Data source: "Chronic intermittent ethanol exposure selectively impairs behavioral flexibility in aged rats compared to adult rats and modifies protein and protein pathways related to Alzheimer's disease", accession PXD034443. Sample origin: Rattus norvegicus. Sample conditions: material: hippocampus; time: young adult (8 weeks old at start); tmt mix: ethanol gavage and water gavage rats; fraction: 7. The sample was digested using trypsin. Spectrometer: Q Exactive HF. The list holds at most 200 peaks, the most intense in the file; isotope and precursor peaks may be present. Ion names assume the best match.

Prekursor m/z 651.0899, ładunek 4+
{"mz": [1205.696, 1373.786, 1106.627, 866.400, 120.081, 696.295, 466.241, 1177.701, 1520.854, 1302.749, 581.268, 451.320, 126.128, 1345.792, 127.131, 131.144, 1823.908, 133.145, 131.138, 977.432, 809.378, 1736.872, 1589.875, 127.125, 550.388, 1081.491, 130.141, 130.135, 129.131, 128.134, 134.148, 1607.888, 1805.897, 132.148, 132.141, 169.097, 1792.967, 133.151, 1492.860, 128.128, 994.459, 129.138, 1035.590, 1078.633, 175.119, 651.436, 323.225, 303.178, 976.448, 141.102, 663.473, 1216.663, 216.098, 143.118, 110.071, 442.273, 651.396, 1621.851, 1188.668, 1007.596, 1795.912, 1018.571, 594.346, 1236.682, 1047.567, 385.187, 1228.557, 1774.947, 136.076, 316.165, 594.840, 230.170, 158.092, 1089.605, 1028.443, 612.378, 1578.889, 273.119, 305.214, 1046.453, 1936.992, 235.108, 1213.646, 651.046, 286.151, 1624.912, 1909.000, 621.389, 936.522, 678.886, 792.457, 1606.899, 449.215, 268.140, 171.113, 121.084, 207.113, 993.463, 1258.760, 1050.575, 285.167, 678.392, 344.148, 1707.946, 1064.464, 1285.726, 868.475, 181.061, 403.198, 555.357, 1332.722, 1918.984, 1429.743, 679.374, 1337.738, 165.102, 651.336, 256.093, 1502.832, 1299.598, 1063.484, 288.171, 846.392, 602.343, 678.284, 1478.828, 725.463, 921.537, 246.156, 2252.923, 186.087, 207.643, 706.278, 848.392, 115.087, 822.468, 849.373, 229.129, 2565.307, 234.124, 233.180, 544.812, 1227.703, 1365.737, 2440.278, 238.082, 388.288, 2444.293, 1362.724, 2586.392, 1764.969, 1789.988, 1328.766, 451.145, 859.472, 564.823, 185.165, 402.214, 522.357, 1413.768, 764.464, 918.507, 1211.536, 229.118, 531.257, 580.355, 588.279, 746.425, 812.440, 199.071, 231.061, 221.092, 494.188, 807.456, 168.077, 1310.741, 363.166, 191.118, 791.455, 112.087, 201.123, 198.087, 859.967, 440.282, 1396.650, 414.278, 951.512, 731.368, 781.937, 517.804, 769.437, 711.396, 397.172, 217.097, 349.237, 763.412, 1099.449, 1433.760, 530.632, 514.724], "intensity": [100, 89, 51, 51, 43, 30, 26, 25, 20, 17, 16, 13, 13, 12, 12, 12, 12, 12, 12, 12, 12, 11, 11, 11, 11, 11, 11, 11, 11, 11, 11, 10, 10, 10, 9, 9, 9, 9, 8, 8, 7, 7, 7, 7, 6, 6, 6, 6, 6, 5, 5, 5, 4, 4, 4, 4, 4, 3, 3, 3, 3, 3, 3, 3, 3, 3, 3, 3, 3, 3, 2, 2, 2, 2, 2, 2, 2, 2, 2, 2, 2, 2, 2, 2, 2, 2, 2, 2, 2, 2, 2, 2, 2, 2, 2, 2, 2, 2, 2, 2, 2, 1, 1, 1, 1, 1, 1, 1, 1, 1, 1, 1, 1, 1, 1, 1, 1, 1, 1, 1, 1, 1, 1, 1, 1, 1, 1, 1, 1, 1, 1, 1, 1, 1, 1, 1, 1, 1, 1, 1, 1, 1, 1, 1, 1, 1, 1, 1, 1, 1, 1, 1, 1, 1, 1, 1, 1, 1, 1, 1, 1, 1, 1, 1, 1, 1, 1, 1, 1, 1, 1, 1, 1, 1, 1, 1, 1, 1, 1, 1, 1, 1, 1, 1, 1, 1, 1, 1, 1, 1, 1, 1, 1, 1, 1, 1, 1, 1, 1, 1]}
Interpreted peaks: 175.119 -> y1, 246.156 -> y2, 303.178 -> y3, 466.241 -> y4, 581.268 -> y5, 696.295 -> y6, 809.378 -> y7, 866.400 -> y8, 994.459 -> y9, 1081.491 -> y10, 1228.557 -> y11, 1299.598 -> y12, 1396.650 -> y13, 936.522 -> b5, 1035.590 -> b6, 1106.627 -> b7, 1205.696 -> b8, 1302.749 -> b9, 1373.786 -> b10, 1520.854 -> b11, 1607.888 -> b12, 868.475 -> b13²⁺, 1792.967 -> b14, 158.092 -> y1-NH3, 229.129 -> y2-NH3, 285.167 -> y3-H2O, 286.151 -> y3-NH3, 449.215 -> y4-NH3, 678.284 -> y6-H2O, 848.392 -> y8-H2O, 849.373 -> y8-NH3, 976.448 -> y9-H2O, 977.432 -> y9-NH3, 1063.484 -> y10-H2O, 1064.464 -> y10-NH3, 1211.536 -> y11-NH3, 918.507 -> b5-H2O, 1018.571 -> b6-NH3, 1089.605 -> b7-NH3, 544.812 -> b7-H2O²⁺, 1188.668 -> b8-NH3, 594.346 -> b8-H2O²⁺, 1285.726 -> b9-NH3, 678.392 -> b10-H2O²⁺, 678.886 -> b10-NH3²⁺, 1502.832 -> b11-H2O, 1589.875 -> b12-H2O, 859.472 -> b13-H2O²⁺, 1774.947 -> b14-H2O, 1007.596 -> a6, 1078.633 -> a7, 1177.701 -> a8, 1345.792 -> a10, 1492.860 -> a11, 1764.969 -> a14, 141.102 -> internal PA-CO, 143.118 -> internal VA-CO, 169.097 -> internal PA, 171.113 -> internal VA, 186.087 -> internal QG, 198.087 -> internal SQ-H2O, 201.123 -> internal LD-CO, 207.113 -> internal FS-CO, 216.098 -> internal SQ, 217.097 -> internal FS-H2O, 221.092 -> internal YG, 229.118 -> internal LD, 231.061 -> internal DD, 235.108 -> internal FS, 273.119 -> internal SQG, 316.165 -> internal PAF, 344.148 -> internal LDD, 363.166 -> internal FSQ, 403.198 -> internal PAFS, 451.145 -> internal DDYG, 531.257 -> internal PAFSQ, 588.279 -> internal PAFSQG, 112.087 -> Imm-R-NH3, 120.081 -> Imm-F, 136.076 -> Imm-Y, 305.214 -> tag ion, 126.128 -> tag reporter, 127.125 -> tag reporter, 127.131 -> tag reporter, 128.128 -> tag reporter, 128.134 -> tag reporter, 129.131 -> tag reporter, 129.138 -> tag reporter, 130.135 -> tag reporter, 130.141 -> tag reporter, 131.138 -> tag reporter, 131.144 -> tag reporter, 132.141 -> tag reporter, 132.148 -> tag reporter, 133.145 -> tag reporter, 133.151 -> tag reporter, 134.148 -> tag reporter, 121.084 -> Imm-F+i, 859.967 -> b13-H2O²⁺+i
Peptide matches:
  (+304.21)-QRPYSVAVPAFSQGLDDYGAR | 99%
Theoretical neutral mass: 2600.3308 Da
Error: -0.1 ppm
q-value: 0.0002
Taxon: Rattus norvegicus
Measured neutral mass: 2600.330 Da